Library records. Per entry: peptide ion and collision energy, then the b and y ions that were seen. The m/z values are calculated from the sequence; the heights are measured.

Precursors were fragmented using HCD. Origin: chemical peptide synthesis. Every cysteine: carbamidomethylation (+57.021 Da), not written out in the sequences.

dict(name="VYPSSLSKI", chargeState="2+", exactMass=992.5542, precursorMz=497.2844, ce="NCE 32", mz=[132.102, 260.197, 263.139, 347.229, 366.219, 447.750, 460.313, 547.345, 634.377, 731.430, 894.493], intensity=[6, 11, 18, 15, 79, 3, 5, 18, 31, 100, 3], annotation=["y1", "y2", "b2", "y3", "y7++", "y8++", "y4", "y5", "y6", "y7", "y8"])

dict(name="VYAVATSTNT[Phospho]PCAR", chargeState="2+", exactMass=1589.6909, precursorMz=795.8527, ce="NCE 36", mz=[175.119, 263.139, 334.176, 433.245, 503.239, 899.344, 986.376, 1087.424, 1158.461], intensity=[13, 89, 68, 5, 100, 5, 8, 13, 14], annotation=["y1", "b2", "b3", "b4", "y4", "y7", "y8", "y9", "y10"])

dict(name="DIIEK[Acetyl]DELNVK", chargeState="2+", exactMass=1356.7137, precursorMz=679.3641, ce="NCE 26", mz=[147.113, 229.118, 246.181, 342.202, 360.224, 444.245, 471.245, 473.308, 499.756, 508.767, 565.309, 602.351, 621.851, 641.350, 717.378, 756.377, 885.420, 887.483, 998.504, 1016.526, 1112.547, 1129.610, 1211.615], intensity=[12, 68, 9, 23, 17, 9, 9, 11, 7, 16, 100, 13, 2, 6, 46, 2, 4, 56, 12, 88, 2, 43, 5], annotation=["y1", "b2", "y2", "b3", "y3", "y7++", "b4", "y4", "b8++", "y8++", "y9++", "y5", "y10++", "b5", "y6", "b6", "b7", "y7", "b8", "y8", "b9", "y9", "b10"])

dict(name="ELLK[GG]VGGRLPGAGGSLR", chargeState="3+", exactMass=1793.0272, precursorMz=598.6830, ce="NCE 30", mz=[175.119, 243.134, 357.698, 484.288, 489.278, 492.291, 520.802, 549.312, 560.315, 598.356, 598.847, 617.337, 714.389, 719.916, 776.458, 827.473], intensity=[2, 10, 6, 1, 2, 1, 6, 77, 1, 4, 100, 4, 14, 39, 26, 1], annotation=["y1", "b2", "y8++", "b8++", "y5", "y10++", "y11++", "y12++", "y6", "b4", "y13++", "y7", "y8", "y14++", "y15++", "y9"])

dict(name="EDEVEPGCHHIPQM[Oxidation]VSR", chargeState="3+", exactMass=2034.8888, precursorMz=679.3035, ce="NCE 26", mz=[245.077, 367.187, 374.119, 473.188, 560.788, 595.730, 602.230, 640.803, 669.314, 717.840, 733.366, 782.361, 831.896, 846.450, 896.417, 953.930, 983.509], intensity=[6, 6, 14, 6, 1, 2, 6, 1, 4, 100, 16, 25, 14, 2, 9, 1, 2], annotation=["b2", "y6++", "b3", "b4", "y9++", "b10++", "b5", "y10++", "y11++", "y12++", "y6", "y13++", "y14++", "y7", "y15++", "y16++", "y8"])

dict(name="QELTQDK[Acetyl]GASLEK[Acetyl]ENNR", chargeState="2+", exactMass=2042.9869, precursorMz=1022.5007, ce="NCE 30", mz=[175.119, 258.108, 289.162, 371.193, 403.205, 472.240, 532.247, 702.353, 715.326, 786.884, 831.396, 837.408, 885.431, 944.480, 958.471, 1013.490, 1031.512, 1102.549, 1159.570, 1329.676, 1444.703, 1572.761, 1673.809], intensity=[12, 41, 11, 29, 29, 10, 34, 43, 6, 2, 45, 2, 6, 23, 2, 50, 65, 25, 100, 36, 31, 14, 11], annotation=["y1", "b2", "y2", "b3", "y3", "b4", "y4", "y5", "b6", "y13++", "y6", "y14++", "b7", "y7", "y16++", "b9", "y8", "y9", "y10", "y11", "y12", "y13", "y14"])

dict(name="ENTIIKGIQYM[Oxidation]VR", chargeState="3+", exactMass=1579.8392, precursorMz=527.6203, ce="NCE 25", mz=[175.119, 244.093, 274.187, 292.647, 345.140, 356.676, 413.218, 421.223, 505.776, 562.318, 584.286, 618.860, 669.384, 712.345, 726.406, 825.429, 882.450, 1010.545], intensity=[3, 7, 4, 4, 3, 6, 1, 8, 35, 100, 34, 33, 41, 20, 4, 1, 11, 1], annotation=["y1", "b2", "y2", "y4++", "b3", "y5++", "y6++", "y3", "y8++", "y9++", "y4", "y10++", "y11++", "y5", "y12++", "y6", "y7", "y8"])

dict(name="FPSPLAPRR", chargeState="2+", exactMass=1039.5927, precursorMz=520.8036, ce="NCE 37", mz=[175.119, 245.128, 332.160, 355.227, 398.743, 428.273, 447.269, 499.310, 612.394, 709.447, 796.479, 866.488, 893.532], intensity=[60, 33, 14, 90, 33, 17, 100, 15, 7, 41, 42, 7, 10], annotation=["y1", "b2", "b3", "y6++", "y7++", "y3", "y8++", "y4", "y5", "y6", "y7", "b8", "y8"])

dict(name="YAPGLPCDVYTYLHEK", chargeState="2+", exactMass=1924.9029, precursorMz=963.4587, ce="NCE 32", mz=[147.113, 235.108, 276.155, 389.182, 413.214, 502.266, 526.298, 664.303, 689.362, 712.829, 759.349, 769.371, 790.409, 846.409, 881.927, 953.473, 1052.541, 1167.568, 1327.599, 1424.651, 1537.736, 1594.757, 1691.810], intensity=[2, 10, 10, 15, 33, 14, 18, 6, 15, 80, 1, 7, 19, 41, 2, 25, 14, 16, 13, 100, 2, 4, 4], annotation=["y1", "b2", "y2", "b4", "y3", "b5", "y4", "y10++", "y5", "y11++", "b7", "y12++", "y6", "y14++", "y15++", "y7", "y8", "y9", "y10", "y11", "y12", "y13", "y14"])